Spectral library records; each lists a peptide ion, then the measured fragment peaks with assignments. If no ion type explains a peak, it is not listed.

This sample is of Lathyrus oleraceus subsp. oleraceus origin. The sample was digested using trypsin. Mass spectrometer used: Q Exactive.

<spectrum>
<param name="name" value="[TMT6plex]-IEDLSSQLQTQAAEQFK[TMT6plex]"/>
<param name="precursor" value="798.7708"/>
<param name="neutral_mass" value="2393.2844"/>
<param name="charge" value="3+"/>
<productMz>212.10 216.10 230.11 230.17 242.15 301.15 315.26 343.25 376.28 472.30 523.34 587.32 634.38 651.40 700.41 759.45 762.43 769.43 780.45 787.44 846.48 851.48 856.46 874.47 922.52 974.54 984.52 1002.53 1115.62 1151.63 1243.68</productMz>
<ab>14.2 10.3 17.9 43.3 8.2 7.8 8.5 13.4 54.3 13.9 53.7 100.0 14.3 27.4 62.7 7.2 8.7 27.0 26.0 63.6 6.4 33.9 32.4 24.3 23.5 20.0 27.5 68.4 27.1 8.9 7.2</ab>
<ion>"int(QT-H2O)" "int(SQ)" "int(QT)" "tag ion" "int(QL)" "int(TQA)" "a(1)" "b(1)" "y(1)" "b(2)" "y(2)" "b(3)" "y(3)-NH3" "y(3)" "b(4)" "a(5)" "y(4)-H2O" "b(5)-H2O" "y(4)" "b(5)" "a(6)" "y(5)" "b(6)-H2O" "b(6)" "y(6)" "a(7)" "b(7)-H2O" "b(7)" "b(8)" "y(8)" "b(9)"</ion>
</spectrum>
Estimated probability: 99%

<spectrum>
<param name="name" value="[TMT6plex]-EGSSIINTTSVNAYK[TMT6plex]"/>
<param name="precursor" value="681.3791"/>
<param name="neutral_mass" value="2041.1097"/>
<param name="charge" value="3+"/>
<productMz>136.08 186.09 198.09 214.12 216.10 228.13 230.17 359.21 376.28 503.27 539.34 562.30 572.29 590.30 610.38 675.39 685.37 703.38 707.39 724.42 788.47 816.47 823.49 910.52 930.51 1031.56 1201.63</productMz>
<ab>2.9 3.2 7.3 2.9 7.8 5.8 32.8 6.6 36.1 12.2 47.9 11.0 17.4 68.3 21.4 35.5 12.7 100.0 9.1 36.5 5.0 42.3 7.1 9.2 20.7 7.3 4.5</ab>
<ion>"imm. Y" "int(NA)" "int(NT-H2O)" "int(VN)" "int(NT)" "int(IN)" "tag ion" "b(1)" "y(1)" "b(3)" "y(2)" "a(4)" "b(4)-H2O" "b(4)" "y(3)" "a(5)" "b(5)-H2O" "b(5)" "y(4)-NH3" "y(4)" "a(6)" "b(6)" "y(5)" "y(6)" "b(7)" "b(8)" "b(10)-H2O"</ion>
</spectrum>
Estimated probability: 99%

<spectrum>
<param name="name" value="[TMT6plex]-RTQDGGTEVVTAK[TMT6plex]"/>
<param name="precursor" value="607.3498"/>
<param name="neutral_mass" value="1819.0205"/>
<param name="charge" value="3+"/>
<productMz>230.17 376.28 447.31 528.77 548.36 587.30 647.43 713.38 730.40 746.50 827.42 917.50 945.50 1046.54 1074.54 1173.61 1820.04</productMz>
<ab>57.1 39.2 26.0 6.6 44.9 7.3 24.7 6.7 29.5 4.4 5.4 17.7 8.7 45.9 100.0 5.3 14.9</ab>
<ion>"tag ion" "y(1)" "y(2)" "b(8)-H2O 2+" "y(3)" "b(9) 2+" "y(4)" "b(4)-NH3" "b(4)" "y(5)" "b(6)-NH3" "a(7)" "b(7)" "a(8)" "b(8)" "b(9)" "precursor"</ion>
</spectrum>
Estimated probability: 99%